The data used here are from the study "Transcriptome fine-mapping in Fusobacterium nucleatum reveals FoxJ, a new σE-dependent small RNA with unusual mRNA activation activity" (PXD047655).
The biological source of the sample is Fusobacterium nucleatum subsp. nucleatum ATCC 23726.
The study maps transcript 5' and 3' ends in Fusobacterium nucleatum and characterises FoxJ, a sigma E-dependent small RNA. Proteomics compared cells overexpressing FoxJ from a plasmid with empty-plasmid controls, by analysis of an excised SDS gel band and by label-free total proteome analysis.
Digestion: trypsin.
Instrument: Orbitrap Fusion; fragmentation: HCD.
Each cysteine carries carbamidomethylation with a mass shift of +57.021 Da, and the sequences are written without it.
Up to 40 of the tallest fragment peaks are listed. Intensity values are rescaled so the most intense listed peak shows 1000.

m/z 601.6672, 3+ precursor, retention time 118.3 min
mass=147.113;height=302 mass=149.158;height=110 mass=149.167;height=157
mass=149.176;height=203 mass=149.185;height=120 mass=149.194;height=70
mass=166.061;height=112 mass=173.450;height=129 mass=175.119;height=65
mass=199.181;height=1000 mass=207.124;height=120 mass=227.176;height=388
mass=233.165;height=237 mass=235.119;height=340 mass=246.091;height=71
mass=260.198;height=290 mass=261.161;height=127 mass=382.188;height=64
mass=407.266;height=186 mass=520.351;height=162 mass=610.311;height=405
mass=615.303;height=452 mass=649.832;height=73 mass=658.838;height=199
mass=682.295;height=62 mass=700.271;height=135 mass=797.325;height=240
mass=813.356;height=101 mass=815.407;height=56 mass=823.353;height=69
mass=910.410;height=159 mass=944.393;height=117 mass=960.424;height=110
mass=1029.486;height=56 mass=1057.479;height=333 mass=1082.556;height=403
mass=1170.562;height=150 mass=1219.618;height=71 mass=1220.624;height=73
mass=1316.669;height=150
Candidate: ILIFPHGENFDIFLK
Est. probability: 0.99
Not ruled out: none close
Modifications: none | Calculated monoisotopic mass: 1801.9767 Da | Mass error: +1.7 ppm | Intensity explained: 61% | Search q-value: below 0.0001 | Source protein: Uncharacterized protein (HMPREF0397_0275, D5RAP0) | Order not shown by the fragments: I3-F4, G7-D11
Fragment matches:
y1 147.113
y2 260.198
y3 407.266
y4 520.351
y9 1082.556
y10 1219.618
y10 2+ 610.311
y11 1316.669
y11 2+ 658.838
b2 227.176
y11-H2O 2+ 649.832
a2 199.181
int. PH-CO 207.124
int. IF-CO 233.165
int. PH 235.119
int. IF 261.161
int. FPH 382.188
int. PHGENF 682.295
y10 isotope 1220.624